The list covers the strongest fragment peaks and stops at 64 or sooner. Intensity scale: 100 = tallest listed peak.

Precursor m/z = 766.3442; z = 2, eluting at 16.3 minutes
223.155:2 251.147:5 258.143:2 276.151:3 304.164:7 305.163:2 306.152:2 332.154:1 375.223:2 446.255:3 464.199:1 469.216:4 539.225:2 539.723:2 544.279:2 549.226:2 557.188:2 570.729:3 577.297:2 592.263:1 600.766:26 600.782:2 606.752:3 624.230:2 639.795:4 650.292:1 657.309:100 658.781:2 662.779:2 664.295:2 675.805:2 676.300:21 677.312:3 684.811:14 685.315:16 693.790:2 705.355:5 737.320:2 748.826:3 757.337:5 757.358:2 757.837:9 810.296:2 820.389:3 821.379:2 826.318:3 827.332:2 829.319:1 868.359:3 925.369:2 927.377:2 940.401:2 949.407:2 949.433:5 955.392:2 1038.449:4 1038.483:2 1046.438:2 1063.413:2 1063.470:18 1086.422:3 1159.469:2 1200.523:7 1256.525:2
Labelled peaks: 276.151: y2; 375.223: y3; 446.255: y4; 577.297: y5; 705.355: y6; 820.389: y7; 949.433: y8; 1063.470: y9; 1200.523: y10; 600.766: y10++; 657.309: y11++; 332.154: b2; 469.216: b3; 827.332: b6; 955.392: b7; 1086.422: b8; 1256.525: b10; 258.143: y2-H2O; 1046.438: y9-NH3; 592.263: y10-NH3++; 810.296: b6-NH3; 570.729: b9-NH3++; 304.164: a2; 757.337: precursor-H2O++; 757.837: precursor-NH3++; 223.155: int LH-CO; 251.147: int LH
Ranked matches:
#1 W(diox)LHNEDQMAVEK: high
Formula: C65H98N18O23S
Monoisotopic mass: 1530.6773 Da
Error: -2.2 ppm
Intensity explained: 65%
Bond coverage: 10 of 11
Protein match: Transaldolase (TALDO1, P37837)
Organism: Homo sapiens

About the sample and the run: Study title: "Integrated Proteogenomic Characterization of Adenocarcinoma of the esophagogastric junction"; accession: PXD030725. The sample under study is from Homo sapiens. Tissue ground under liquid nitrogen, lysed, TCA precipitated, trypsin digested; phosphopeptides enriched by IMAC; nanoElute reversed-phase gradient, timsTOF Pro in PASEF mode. The sample: material: esophagogastric junction tissue. Proteolytic enzyme: trypsin.